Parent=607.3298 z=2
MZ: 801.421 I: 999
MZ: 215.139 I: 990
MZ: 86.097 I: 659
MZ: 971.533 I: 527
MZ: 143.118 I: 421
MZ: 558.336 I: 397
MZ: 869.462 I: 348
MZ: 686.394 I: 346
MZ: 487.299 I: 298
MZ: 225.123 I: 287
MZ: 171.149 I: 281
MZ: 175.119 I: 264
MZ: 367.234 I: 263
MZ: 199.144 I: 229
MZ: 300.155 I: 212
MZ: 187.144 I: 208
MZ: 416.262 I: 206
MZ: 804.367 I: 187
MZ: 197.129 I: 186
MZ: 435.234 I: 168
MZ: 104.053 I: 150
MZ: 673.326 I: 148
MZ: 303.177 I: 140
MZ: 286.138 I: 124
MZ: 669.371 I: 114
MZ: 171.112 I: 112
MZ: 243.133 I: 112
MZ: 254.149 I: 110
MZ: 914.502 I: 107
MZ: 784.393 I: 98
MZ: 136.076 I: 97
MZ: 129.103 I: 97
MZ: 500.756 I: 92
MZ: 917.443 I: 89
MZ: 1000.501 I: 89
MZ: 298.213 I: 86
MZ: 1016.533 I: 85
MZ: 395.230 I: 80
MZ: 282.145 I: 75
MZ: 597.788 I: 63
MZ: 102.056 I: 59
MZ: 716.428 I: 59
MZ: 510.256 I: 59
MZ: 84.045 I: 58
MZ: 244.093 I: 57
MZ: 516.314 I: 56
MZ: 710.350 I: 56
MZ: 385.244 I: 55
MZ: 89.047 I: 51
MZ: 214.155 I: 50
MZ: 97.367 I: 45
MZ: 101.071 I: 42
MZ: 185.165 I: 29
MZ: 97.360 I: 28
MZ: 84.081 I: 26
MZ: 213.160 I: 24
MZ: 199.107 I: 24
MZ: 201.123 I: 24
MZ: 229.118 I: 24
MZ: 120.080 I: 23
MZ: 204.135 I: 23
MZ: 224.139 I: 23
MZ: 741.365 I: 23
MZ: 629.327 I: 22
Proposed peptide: ELGIDQAALQR 99%
Formula: C51H88N16O18; Theoretical neutral mass: 1212.6463 Da; Precursor mass error: -1.0 ppm; Share of listed intensity explained: 66%; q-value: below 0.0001; From protein: 4-hydroxybenzoyl-CoA thioesterase (Pden_0682, A1AZV0); Residues: 38-48; Neutral mass: 1212.645 Da
Peak assignments:
y1: 175.119
y2: 303.177
y3: 416.262
y4: 487.299
y5: 558.336
y6: 686.394
y7: 801.421
y8: 914.502
y9: 971.533
b2: 243.133
b3: 300.155
y6-NH3: 669.371
y7-NH3: 784.393
b2-H2O: 225.123
b3-H2O: 282.145
b4-H2O: 395.230
b5-H2O: 510.256
a1: 102.056
a2: 215.139
int. LG-CO: 143.118
int. LG: 171.112
int. ID-CO: 201.123
int. ID: 229.118
int. DQ: 244.093
int. GID: 286.138
Imm-E-H2O: 84.045
Imm-L/I: 86.097
Imm-Q: 101.071

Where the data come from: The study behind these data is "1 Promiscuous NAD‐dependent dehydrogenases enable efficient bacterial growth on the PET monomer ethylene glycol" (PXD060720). Biological source: Paracoccus denitrificans SD1. Recorded for this sample: material: cells. Digestion was done with trypsin. Measured on Orbitrap Exploris 480 (HCD).